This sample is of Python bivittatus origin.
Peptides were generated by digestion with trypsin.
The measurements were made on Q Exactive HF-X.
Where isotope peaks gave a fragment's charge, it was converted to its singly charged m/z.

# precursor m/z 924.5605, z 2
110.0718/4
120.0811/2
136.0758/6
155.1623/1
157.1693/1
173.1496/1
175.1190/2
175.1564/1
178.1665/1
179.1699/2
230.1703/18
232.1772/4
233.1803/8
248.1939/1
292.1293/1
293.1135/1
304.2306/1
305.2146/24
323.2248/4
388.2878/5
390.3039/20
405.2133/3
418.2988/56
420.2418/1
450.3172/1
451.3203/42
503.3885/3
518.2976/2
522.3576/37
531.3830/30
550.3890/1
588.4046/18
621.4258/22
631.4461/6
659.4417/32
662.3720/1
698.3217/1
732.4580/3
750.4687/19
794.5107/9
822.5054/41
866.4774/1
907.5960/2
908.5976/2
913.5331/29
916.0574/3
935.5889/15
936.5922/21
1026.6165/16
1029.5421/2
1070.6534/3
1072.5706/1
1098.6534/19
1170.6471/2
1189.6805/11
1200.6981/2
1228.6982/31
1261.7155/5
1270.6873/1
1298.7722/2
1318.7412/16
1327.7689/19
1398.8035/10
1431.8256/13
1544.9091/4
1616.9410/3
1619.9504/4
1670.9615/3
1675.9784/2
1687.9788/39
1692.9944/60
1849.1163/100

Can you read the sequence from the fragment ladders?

The precursor m/z of 924.5605 at charge 2+ translates to a neutral mass of 1847.106 Da.

y series (read from the C-terminus; start 19.018, water plus a proton):
y1 451.3203: +432.3025 = K(+304.21)
y2 522.3576: +71.0373 = A
y3 621.4258: +99.0682 = V
y4 750.4687: +129.0429 = E
y5 913.5331: +163.0644 = Y
y6 1026.6165: +113.0834 = L/I
y7 1189.6805: +163.0640 = Y
Taking the last y ion from MH+ leaves 658.43 = a stretch of undetermined residues

b ions: N-terminus first, starting mass one proton (1.007):
b1 418.2988: +417.2915 = L/I with the terminal +304.21
b2 531.3830: +113.0842 = L/I
b3 588.4046: +57.0216 = G
b4 659.4417: +71.0371 = A
b5 822.5054: +163.0637 = Y
b6 935.5889: +113.0835 = L/I
b7 1098.6534: +163.0645 = Y

Matched peptide: (+304.21)-LLGAYLYEVAK(+304.21). Calculated mass: 1847.105 Da. The ladders do not distinguish L from I.

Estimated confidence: high
Assigned peaks:
b1 418.30
y1 451.32
b5 822.51
y2 522.36
b4 659.44
b2 531.38
y5 913.53
whole tag 305.21
y3 621.43
a1 390.30
b7 1098.65
y4 750.47
b3 588.40
y6 1026.62
b6 935.59
y7 1189.68
a5 794.51
a4 631.45
Y immonium 136.08
a7 1070.65
a2 503.39
internal LGAY 405.21
y4-H2O 732.46
a6 iso1 908.60
a6 907.60
internal GAY 292.13
internal YE 293.11